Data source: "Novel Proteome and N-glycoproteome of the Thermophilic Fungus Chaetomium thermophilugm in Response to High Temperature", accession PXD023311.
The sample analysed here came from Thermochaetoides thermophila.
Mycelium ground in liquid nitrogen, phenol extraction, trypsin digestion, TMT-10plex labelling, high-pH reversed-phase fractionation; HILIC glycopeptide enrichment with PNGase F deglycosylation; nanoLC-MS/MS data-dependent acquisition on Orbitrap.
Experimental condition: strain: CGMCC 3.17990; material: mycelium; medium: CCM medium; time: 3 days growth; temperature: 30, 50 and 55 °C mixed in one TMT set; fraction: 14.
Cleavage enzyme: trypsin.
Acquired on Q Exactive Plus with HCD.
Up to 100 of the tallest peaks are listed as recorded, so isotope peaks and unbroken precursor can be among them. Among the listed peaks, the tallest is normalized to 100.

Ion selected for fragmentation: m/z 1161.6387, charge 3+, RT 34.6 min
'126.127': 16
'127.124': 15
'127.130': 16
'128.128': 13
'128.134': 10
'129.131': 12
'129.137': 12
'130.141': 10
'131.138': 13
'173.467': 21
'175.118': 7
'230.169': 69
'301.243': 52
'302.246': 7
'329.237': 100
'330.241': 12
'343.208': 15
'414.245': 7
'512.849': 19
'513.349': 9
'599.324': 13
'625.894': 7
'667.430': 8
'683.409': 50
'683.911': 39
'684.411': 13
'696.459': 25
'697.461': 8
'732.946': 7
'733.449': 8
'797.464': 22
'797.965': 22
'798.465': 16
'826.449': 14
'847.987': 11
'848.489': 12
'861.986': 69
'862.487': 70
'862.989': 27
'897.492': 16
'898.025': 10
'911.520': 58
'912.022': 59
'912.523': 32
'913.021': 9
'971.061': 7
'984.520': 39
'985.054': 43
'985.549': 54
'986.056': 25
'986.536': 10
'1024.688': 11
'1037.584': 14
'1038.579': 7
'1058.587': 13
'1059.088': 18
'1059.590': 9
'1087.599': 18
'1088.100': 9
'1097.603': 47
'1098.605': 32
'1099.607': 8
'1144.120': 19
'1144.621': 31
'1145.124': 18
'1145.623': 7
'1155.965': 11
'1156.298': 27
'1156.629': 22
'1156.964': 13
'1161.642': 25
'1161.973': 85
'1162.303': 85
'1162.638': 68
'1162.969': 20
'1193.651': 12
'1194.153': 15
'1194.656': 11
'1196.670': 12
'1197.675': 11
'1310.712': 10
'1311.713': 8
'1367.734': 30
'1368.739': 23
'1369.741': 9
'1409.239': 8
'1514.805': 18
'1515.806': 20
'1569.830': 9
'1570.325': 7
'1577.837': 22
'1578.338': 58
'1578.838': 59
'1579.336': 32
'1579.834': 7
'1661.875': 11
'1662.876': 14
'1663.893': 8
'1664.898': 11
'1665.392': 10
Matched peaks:
m/z 175.118: y1+ +R
m/z 343.208: y3+ +PA
m/z 414.245: y4+ +A
m/z 599.324: y6+ +GQ
m/z 826.449: y8+ +NL
m/z 897.492: y9+ +A
m/z 984.520: y10+ +S
m/z 1097.603: y11+ +L
m/z 1196.670: y12+ +V
m/z 1310.712: y13+ +N
m/z 1367.734: y14+ +G
m/z 1514.805: y15+ +F
m/z 1661.875: y16+ +F
m/z 1577.837: y27++
m/z 329.237: b1+ +[TMT6plex]-V
m/z 667.430: b4+ +PQI
m/z 1024.688: b5+ +K[TMT6plex]
m/z 512.849: b5++
m/z 625.894: b7++ +PE
m/z 683.409: b8++ +D
m/z 732.946: b9++ +V
m/z 797.464: b10++ +E
m/z 861.986: b11++ +E
m/z 911.520: b12++ +V
m/z 985.054: b13++ +F
m/z 1058.587: b14++ +F
m/z 1144.120: b16++ +GN
m/z 1193.651: b17++ +V
m/z 301.243: a1+
m/z 1155.965: p-NH3+++
m/z 1161.642: p+++
m/z 696.459: int PQIK[TMT6plex]
m/z 230.169: intact tag
m/z 126.127: tag reporter
m/z 127.124: tag reporter
m/z 127.130: tag reporter
m/z 128.128: tag reporter
m/z 128.134: tag reporter
m/z 129.131: tag reporter
m/z 129.137: tag reporter
m/z 130.141: tag reporter
m/z 131.138: tag reporter
m/z 302.246: a1+ isotope
m/z 330.241: b1+ isotope
m/z 513.349: b5++ isotope
m/z 683.911: b8++ isotope
m/z 684.411: b8++ 2nd isotope
m/z 697.461: int PQIK[TMT6plex] isotope
m/z 733.449: b9++ isotope
m/z 797.965: b10++ isotope
m/z 798.465: b10++ 2nd isotope
m/z 862.487: b11++ isotope
m/z 862.989: b11++ 2nd isotope
m/z 912.022: b12++ isotope
m/z 912.523: b12++ 2nd isotope
m/z 913.021: b12++ 3rd isotope
m/z 985.549: b13++ isotope
m/z 986.056: b13++ 2nd isotope
m/z 1059.088: b14++ isotope
m/z 1059.590: b14++ 2nd isotope
m/z 1098.605: y11+ isotope
m/z 1099.607: y11+ 2nd isotope
m/z 1144.621: b16++ isotope
m/z 1145.124: b16++ 2nd isotope
m/z 1145.623: b16++ 3rd isotope
m/z 1156.298: p-NH3+++ isotope
m/z 1156.629: p-NH3+++ 2nd isotope
m/z 1156.964: p-NH3+++ 3rd isotope
m/z 1161.973: p+++ isotope
m/z 1162.303: p+++ 2nd isotope
m/z 1162.638: p+++ 3rd isotope
m/z 1194.153: b17++ isotope
m/z 1194.656: b17++ 2nd isotope
m/z 1197.675: y12+ isotope
m/z 1311.713: y13+ isotope
m/z 1368.739: y14+ isotope
m/z 1369.741: y14+ 2nd isotope
m/z 1515.806: y15+ isotope
m/z 1578.338: y27++ isotope
m/z 1578.838: y27++ 2nd isotope
m/z 1579.336: y27++ 3rd isotope
m/z 1662.876: y16+ isotope
m/z 1663.893: y16+ 2nd isotope
m/z 1664.898: y16+ 3rd isotope
Leading candidate: [TMT6plex]-VPQIK[TMT6plex]PEDVEEVFFGNVLSANLGQAPAR, probability 0.99
Monoisotopic mass: 3481.8975 Da
Error: -0.9 ppm
Cleavages seen: 21 of 27
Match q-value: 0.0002
Source protein: acetyl-CoA C-acetyltransferase (CTHT_0054890, G0SBV1)
Position in protein: 44-71